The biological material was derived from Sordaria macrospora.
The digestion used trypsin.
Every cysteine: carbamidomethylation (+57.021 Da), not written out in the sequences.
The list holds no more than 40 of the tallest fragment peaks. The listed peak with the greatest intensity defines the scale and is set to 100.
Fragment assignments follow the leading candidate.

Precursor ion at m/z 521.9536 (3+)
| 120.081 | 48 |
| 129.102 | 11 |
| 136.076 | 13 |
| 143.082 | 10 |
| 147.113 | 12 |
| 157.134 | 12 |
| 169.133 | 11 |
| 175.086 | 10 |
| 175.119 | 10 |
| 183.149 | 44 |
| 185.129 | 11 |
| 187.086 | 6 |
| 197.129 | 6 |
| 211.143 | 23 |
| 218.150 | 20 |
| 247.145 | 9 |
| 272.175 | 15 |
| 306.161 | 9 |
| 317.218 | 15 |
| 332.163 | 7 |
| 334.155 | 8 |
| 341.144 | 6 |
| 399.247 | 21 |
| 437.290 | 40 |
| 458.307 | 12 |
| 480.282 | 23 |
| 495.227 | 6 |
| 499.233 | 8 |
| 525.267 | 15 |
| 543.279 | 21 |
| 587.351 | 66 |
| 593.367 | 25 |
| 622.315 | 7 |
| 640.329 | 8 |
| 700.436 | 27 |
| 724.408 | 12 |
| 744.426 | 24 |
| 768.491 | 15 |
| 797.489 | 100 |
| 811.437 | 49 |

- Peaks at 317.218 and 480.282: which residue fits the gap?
  A residue mass of 163.063, that of tyrosine (Y), matches the observed gap of 163.064.

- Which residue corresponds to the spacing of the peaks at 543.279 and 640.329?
  Observed difference: 97.050. Matching residue: proline (P). Residue mass: 97.053.

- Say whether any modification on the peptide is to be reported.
  Negative.

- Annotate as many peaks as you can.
  147.11: y1 +K
218.15: y2 +A
317.22: y3 +V
480.28: y4 +Y
593.37: y5 +L
724.41: y6 +M
811.44: y7 +S
185.13: b2 +LA
543.28: b5 +EQT
640.33: b6 +P
129.10: y1-H2O
525.27: b5-H2O
622.32: b6-H2O
157.13: a2
332.16: int. LSM
495.23: int. SMLY
136.08: imm(Y)

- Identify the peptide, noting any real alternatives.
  {"LAEQTPLSMLYVAK": 0.99}

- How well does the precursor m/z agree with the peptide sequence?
  theoretical_mz=521.9532; error=+0.7 ppm.

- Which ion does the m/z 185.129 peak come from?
  m/z 185.129 represents b2, namely the first 2 residues (LA), charge 1+.